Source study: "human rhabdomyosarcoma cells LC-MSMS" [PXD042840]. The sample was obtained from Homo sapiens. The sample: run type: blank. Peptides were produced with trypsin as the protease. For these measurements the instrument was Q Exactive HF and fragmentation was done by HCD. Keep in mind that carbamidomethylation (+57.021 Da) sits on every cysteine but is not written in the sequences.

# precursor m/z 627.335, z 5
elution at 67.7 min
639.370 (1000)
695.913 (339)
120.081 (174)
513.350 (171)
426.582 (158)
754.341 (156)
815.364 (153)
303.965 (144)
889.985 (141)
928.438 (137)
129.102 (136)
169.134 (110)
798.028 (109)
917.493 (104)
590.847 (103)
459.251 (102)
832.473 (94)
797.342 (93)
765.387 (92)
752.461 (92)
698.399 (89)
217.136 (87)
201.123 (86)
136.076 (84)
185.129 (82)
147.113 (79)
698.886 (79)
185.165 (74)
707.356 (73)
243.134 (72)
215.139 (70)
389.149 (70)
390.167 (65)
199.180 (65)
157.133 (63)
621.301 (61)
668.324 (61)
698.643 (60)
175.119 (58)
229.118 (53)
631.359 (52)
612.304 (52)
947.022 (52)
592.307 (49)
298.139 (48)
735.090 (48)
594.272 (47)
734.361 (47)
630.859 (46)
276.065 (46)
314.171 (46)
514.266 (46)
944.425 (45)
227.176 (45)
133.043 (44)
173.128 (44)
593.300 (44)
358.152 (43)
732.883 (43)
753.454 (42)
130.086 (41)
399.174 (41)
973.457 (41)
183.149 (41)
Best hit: KDGN(-17.03)ASGTTLLEALDCILPPTRPTDKPLR - speculative
Fragment ions:
639.370 (1000) <y11^2>
695.913 (339) <y12^2>
120.081 (174) <none>
513.350 (171) <y4>
426.582 (158) <y11^3>
754.341 (156) <none>
815.364 (153) <b9>
303.965 (144) <none>
889.985 (141) <y15^2>
928.438 (137) <b10>
129.102 (136) <none>
169.134 (110) <none>
798.028 (109) <none>
917.493 (104) <none>
590.847 (103) <y10^2>
459.251 (102) <none>
832.473 (94) <y14^2>
797.342 (93) <b9-H2O>
765.387 (92) <none>
752.461 (92) <y13^2>
698.399 (89) <none>
217.136 (87) <none>
201.123 (86) <int. LD-CO>
136.076 (84) <none>
185.129 (82) <int. AL>
147.113 (79) <none>
698.886 (79) <none>
185.165 (74) <none>
707.356 (73) <none>
243.134 (72) <int. LE>
215.139 (70) <int. TL>
389.149 (70) <int. LDC>
390.167 (65) <none>
199.180 (65) <int. LL-CO>
157.133 (63) <int. AL-CO>
621.301 (61) <b13^2>
668.324 (61) <none>
698.643 (60) <none>
175.119 (58) <y1>
229.118 (53) <int. LD>
631.359 (52) <y16^3>
612.304 (52) <b13-H2O^2>
947.022 (52) <none>
592.307 (49) <none>
298.139 (48) <none>
735.090 (48) <none>
594.272 (47) <none>
734.361 (47) <none>
630.859 (46) <y11-NH3^2>
276.065 (46) <int. DC>
314.171 (46) <int. LEA>
514.266 (46) <none>
944.425 (45) <none>
227.176 (45) <int. LL>
133.043 (44) <C(cam) immonium>
173.128 (44) <none>
593.300 (44) <none>
358.152 (43) <none>
732.883 (43) <none>
753.454 (42) <none>
130.086 (41) <none>
399.174 (41) <b9-H2O^2>
973.457 (41) <none>
183.149 (41) <none>